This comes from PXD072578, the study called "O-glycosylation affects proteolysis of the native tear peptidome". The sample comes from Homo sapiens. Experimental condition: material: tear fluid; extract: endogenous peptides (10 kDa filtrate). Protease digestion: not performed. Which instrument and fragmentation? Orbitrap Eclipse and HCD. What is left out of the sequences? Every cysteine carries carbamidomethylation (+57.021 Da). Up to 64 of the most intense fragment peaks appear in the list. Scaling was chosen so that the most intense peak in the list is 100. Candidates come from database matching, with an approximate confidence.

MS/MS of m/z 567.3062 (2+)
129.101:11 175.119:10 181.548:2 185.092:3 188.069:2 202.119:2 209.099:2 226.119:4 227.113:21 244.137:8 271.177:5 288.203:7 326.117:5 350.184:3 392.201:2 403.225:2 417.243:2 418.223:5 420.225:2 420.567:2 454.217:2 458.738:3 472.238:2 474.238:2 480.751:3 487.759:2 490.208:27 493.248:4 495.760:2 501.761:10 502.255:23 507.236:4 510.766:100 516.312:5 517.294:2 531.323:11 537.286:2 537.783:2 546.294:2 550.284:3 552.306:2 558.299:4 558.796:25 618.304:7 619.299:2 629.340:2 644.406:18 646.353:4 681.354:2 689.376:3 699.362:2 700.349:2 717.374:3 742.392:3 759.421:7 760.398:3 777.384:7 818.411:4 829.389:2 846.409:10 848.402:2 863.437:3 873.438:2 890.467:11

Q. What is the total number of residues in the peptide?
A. The peptide is 9 residues long.

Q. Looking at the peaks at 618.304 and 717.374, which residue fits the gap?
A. Taking the difference yields 99.070, in agreement with valine (V), residue mass 99.068.

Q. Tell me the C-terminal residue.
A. Leucine or isoleucine, written L/I.

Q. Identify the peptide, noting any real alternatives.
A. SRMDKVERL
Confidence: confident, 99%

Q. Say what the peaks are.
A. 490.21 -> b4, 558.80 -> precursor-NH3(2+), 227.11 -> b2-NH3, 644.41 -> y5, 890.47 -> y7, 846.41 -> b7, 501.76 -> b8(2+), 244.14 -> b2, 618.30 -> b5, 759.42 -> y6, 288.20 -> y2, 516.31 -> y4, 271.18 -> y2-NH3, 818.41 -> a7, 493.25 -> b8-NH3(2+), 558.30 -> precursor-H2O(2+), 717.37 -> b6, 689.38 -> a6, 350.18 -> b6-H2O(2+), 829.39 -> b7-NH3, 873.44 -> y7-NH3, 472.24 -> int(DKVE), 700.35 -> b6-NH3, 417.24 -> y3, 699.36 -> b6-H2O, 474.24 -> int(MDKV)

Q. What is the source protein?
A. Lactotransferrin (LTF, P02788), residues 620 to 628.

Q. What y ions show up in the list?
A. y2, y3, y4, y5, y6 and y7.

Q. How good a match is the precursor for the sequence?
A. The deviation from the calculated m/z of 567.3084 is -3.9 ppm.

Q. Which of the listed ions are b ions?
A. b2, b4, b5, b6, b7 and b8.